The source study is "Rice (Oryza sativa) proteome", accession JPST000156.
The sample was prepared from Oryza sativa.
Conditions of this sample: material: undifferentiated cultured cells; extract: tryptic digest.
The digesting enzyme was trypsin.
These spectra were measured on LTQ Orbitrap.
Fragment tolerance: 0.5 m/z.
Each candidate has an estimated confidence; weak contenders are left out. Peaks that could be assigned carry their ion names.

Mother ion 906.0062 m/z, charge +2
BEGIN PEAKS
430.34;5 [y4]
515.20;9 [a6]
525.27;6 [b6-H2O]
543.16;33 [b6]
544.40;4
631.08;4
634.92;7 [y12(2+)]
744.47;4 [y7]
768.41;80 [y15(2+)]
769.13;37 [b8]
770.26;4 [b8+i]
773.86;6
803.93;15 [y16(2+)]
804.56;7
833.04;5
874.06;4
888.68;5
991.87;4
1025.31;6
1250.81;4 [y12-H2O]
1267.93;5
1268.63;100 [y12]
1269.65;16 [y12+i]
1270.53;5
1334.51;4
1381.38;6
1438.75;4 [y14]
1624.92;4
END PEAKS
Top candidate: FGAPGLPELNASQVLAVK (probable, 90%)
Modifications: none
Share of listed intensity explained: 82%
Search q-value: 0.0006
Observed mass: 1809.998 Da
Order not shown by the fragments: F1-G2, G5-L6, P7-E8, L9-A11, S12-V14, L15-K18